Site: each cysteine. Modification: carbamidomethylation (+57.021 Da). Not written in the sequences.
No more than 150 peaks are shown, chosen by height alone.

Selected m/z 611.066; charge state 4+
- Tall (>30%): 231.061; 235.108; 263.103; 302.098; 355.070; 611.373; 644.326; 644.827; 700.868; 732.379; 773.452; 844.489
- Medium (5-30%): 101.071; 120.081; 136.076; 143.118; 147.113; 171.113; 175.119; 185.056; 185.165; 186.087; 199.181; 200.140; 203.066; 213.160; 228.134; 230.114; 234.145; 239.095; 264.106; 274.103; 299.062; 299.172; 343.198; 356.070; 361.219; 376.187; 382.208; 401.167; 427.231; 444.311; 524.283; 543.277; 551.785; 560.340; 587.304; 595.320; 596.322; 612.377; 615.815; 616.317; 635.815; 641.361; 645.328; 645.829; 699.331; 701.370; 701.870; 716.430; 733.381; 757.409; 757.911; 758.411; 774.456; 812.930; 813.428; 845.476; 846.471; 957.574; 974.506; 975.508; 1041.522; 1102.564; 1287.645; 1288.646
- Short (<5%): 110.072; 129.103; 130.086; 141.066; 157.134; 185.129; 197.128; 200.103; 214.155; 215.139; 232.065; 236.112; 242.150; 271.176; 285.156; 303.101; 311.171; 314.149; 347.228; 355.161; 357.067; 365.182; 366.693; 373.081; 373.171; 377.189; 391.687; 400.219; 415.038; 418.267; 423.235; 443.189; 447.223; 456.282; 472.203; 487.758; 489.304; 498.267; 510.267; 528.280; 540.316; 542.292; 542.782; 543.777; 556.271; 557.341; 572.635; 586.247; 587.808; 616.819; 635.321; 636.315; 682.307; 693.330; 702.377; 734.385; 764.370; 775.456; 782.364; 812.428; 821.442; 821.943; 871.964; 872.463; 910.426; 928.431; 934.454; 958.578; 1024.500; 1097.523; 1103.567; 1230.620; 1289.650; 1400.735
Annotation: 175.12 = y1+ +R | 361.22 = y3+ +SV | 524.28 = y4+ +Y | 595.32 = y5+ +A | 732.38 = y6+ +H | 366.69 = y6++ | 423.24 = y7++ +L | 974.51 = y8+ +E | 487.76 = y8++ | 1102.56 = y9+ +Q | 551.79 = y9++ | 587.30 = y10++ +A | 1230.62 = y11+ +G | 615.82 = y11++ | 1287.65 = y12+ +G | 644.33 = y12++ | 1400.74 = y13+ +I | 700.87 = y13++ | 757.41 = y14++ +L | 821.44 = y15++ +Q | 871.96 = y16++ +T | 231.06 = b2+ +DD | 302.10 = b3+ +A | 401.17 = b4+ +V | 472.20 = b5+ +A | 586.25 = b6+ +N | 699.33 = b7+ +L | 928.43 = b9+ +TQ | 1041.52 = b10+ +L | 542.78 = y9-H2O++ | 543.28 = y9-NH3++ | 635.32 = y12-H2O++ | 635.82 = y12-NH3++ | 812.43 = y15-H2O++ | 812.93 = y15-NH3++ | 682.31 = b7-NH3+ | 782.36 = b8-H2O+ | 910.43 = b9-H2O+ | 1024.50 = b10-NH3+ | 203.07 = a2+ | 274.10 = a3+ | 373.17 = a4+ | 143.12 = internal AV-CO | 171.11 = internal AV | 186.09 = internal AN | 197.13 = internal LT-H2O | 200.10 = internal AQ | 200.14 = internal NL-CO | 214.16 = internal QL-CO | 215.14 = internal LT | 228.13 = internal NL | 230.11 = internal TQ | 235.11 = internal AY | 242.15 = internal QL | 285.16 = internal VAN | 299.17 = internal ANL | 314.15 = internal GGAQ | 343.20 = internal LTQ | 400.22 = internal ANLT | 456.28 = internal LTQL | 101.07 = immonium Q | 110.07 = immonium H | 136.08 = immonium Y | 232.07 = b2+ isotope | 236.11 = internal AY isotope | 303.10 = b3+ isotope | 543.78 = y9-NH3++ isotope | 587.81 = y10++ isotope | 596.32 = y5+ isotope | 616.32 = y11++ isotope | 616.82 = y11++ 2nd isotope | 636.32 = y12-NH3++ isotope | 644.83 = y12++ isotope | 645.33 = y12++ 2nd isotope | 645.83 = y12++ 3rd isotope | 701.37 = y13++ isotope | 701.87 = y13++ 2nd isotope | 702.38 = y13++ 3rd isotope | 733.38 = y6+ isotope | 734.39 = y6+ 2nd isotope | 757.91 = y14++ isotope | 758.41 = y14++ 2nd isotope | 813.43 = y15-NH3++ isotope | 821.94 = y15++ isotope | 872.46 = y16++ isotope | 975.51 = y8+ isotope | 1103.57 = y9+ isotope | 1288.65 = y12+ isotope | 1289.65 = y12+ 2nd isotope
Ranking:
* DDAVANLTQLIGGAQELHAYSVR (high)
Mods: none; Formula: C105H169N31O36; Matched intensity: 60%; Organism: Homo sapiens; Measured neutral mass: 2440.235 Da; Order taken from the database: S21-V22

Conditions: The biological material was derived from Homo sapiens. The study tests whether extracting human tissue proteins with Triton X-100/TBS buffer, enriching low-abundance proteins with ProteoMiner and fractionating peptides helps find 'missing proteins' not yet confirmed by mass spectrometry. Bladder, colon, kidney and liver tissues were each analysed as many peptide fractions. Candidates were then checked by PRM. The sample: material: bladder tissue; method: LC-MS/MS, Q Exactive HF. Proteins were digested with trypsin. Fragmentation technique: HCD.